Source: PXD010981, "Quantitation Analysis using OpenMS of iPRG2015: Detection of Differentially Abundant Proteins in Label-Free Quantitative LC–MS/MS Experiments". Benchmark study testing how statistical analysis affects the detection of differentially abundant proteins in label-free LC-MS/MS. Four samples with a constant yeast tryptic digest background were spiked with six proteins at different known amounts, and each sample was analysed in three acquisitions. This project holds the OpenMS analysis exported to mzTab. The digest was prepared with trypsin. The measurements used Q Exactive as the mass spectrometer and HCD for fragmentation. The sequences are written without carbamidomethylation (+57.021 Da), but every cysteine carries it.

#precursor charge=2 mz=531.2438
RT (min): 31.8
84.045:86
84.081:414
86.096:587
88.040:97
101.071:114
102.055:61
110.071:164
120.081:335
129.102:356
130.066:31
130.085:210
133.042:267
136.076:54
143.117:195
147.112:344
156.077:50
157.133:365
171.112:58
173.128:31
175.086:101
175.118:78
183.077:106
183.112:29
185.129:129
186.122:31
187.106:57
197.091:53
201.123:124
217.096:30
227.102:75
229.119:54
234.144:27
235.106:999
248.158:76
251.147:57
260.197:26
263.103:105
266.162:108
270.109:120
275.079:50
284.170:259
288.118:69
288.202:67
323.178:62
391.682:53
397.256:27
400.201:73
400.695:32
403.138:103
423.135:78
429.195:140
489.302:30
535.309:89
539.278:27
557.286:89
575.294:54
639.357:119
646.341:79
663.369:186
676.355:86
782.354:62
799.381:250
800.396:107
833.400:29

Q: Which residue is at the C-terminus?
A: Lysine (K).

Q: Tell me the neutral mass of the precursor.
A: Using (m/z − 1.00728) × 2, the mass is 1060.473 Da.

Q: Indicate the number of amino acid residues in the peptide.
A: Residue count: 8.

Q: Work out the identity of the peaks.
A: y1 = 147.112, y2 = 284.170, y3 = 397.256, y5 = 639.357, y6 = 799.381, y6^2 = 400.201, b2 = 263.103, b3 = 423.135, y1-H2O = 129.102, y1-NH3 = 130.085, y2-H2O = 266.162, y6-NH3 = 782.354, y6-NH3^2 = 391.682, a1 = 88.040, a2 = 235.106, int(CN) = 275.079, int(CNQ) = 403.138, imm. Q-NH3 = 84.045, imm. K-NH3 = 84.081, imm. L/I = 86.096, imm. Q = 101.071, imm. H = 110.071, imm. F = 120.081, imm. C(cam) = 133.042

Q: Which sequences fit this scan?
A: DFCNQIHK (confidence 99%)

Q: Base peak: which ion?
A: The m/z 235.106 peak is a2, meaning the first 2 residues (DF), charge 1+, minus CO.

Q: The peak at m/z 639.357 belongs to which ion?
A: The ion observed at m/z 639.357 is y5. It represents the last 5 residues (NQIHK), charge 1+.

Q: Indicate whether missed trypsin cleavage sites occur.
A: The peptide contains none.

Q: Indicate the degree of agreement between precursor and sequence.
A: Theory gives m/z 531.2453; the error is then -2.8 ppm.